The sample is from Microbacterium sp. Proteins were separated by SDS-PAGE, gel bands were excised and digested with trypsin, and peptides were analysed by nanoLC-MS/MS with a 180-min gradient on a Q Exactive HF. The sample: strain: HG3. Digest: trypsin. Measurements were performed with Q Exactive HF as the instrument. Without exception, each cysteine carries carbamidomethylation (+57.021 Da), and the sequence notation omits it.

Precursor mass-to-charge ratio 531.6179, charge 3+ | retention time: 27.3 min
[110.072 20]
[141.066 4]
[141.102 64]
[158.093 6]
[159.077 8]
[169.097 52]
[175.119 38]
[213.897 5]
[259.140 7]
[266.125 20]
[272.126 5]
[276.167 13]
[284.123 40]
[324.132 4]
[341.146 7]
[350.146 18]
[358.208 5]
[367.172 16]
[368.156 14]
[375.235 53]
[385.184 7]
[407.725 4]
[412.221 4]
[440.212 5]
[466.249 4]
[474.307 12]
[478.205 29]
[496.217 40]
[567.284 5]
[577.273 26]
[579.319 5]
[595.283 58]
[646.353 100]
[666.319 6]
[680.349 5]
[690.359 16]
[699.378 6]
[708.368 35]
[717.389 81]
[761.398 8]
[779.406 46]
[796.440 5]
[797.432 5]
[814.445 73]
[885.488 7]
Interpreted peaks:
175.119,y1
276.167,y2
375.235,y3
474.307,y4
646.353,y6
717.389,y7
814.445,y8
407.725,y8^2
885.488,y9
368.156,b3
496.217,b4
595.283,b5
708.368,b6
779.406,b7
158.093,y1-NH3
259.140,y2-NH3
358.208,y3-NH3
699.378,y7-H2O
796.440,y8-H2O
350.146,b3-H2O
478.205,b4-H2O
577.273,b5-H2O
690.359,b6-H2O
761.398,b7-H2O
141.102,int(AP-CO)
169.097,int(AP)
266.125,int(HQ)
272.126,int(DGV)
284.123,int(PAD)
341.146,int(PADG)
367.172,int(THQ)
440.212,int(PADGV)
110.072,imm. H
Candidate: ETHQVLAPADGVVTR (99%)
Modifications: none | Calculated monoisotopic mass: 1591.8318 Da | Intensity explained: 94% | Bonds covered: 11 of 14 | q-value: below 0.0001